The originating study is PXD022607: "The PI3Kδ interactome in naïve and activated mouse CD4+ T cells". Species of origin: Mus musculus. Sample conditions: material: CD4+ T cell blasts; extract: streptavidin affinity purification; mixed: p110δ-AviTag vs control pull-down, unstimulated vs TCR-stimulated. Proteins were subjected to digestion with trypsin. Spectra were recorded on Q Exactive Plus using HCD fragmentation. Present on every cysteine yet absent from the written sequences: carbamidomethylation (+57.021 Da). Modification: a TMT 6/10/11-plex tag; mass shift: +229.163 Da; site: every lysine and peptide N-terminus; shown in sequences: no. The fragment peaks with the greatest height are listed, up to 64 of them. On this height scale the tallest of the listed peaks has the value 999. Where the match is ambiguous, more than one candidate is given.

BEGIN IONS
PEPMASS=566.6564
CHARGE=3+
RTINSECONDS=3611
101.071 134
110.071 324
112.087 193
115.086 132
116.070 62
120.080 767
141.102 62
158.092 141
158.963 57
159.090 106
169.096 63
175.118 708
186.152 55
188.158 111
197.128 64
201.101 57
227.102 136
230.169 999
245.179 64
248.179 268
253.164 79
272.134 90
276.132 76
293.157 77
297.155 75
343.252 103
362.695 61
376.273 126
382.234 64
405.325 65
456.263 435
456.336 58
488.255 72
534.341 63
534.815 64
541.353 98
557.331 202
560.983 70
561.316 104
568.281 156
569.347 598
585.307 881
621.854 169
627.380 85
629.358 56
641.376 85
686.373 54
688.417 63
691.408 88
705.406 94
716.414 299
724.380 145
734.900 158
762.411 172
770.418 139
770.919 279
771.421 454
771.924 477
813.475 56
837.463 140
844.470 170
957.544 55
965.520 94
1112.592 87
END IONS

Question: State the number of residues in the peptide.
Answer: Residue count: 12.

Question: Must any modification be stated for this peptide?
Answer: The answer is no.

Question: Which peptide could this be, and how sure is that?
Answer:
  PELFQLRPAQNR - 0.99

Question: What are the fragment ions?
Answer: immonium Q 101.071, immonium R-NH3 112.087, immonium F 120.080, internal PA-CO 141.102, y1-NH3 158.092, internal PA 169.096, y1 175.118, intact tag 230.169, y2-NH3 272.134, internal FQ 276.132, y5(2+) 293.157, internal PAQ 297.155, y6-NH3(2+) 362.695, b2 456.263, y4 488.255, a3 541.353, b7(2+) 557.331, parent-NH3(3+) 560.983, parent-NH3(3+) 13C 561.316, y5-NH3 568.281, b3 569.347, y5 585.307, y10(2+) 621.854, b9(2+) 641.376, y11(2+) 686.373, a4 688.417, b10(2+) 705.406, b4 716.414, y6-NH3 724.380, y7-NH3 837.463, b5 844.470, y8-NH3 965.520, y9-NH3 1112.592

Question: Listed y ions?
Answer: y1, y4, y5, y10 and y11.

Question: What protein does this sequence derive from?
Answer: Pyruvate carboxylase, mitochondrial (Pc, Q05920), residues 485 to 496; it is shared, with other genes numbering 1.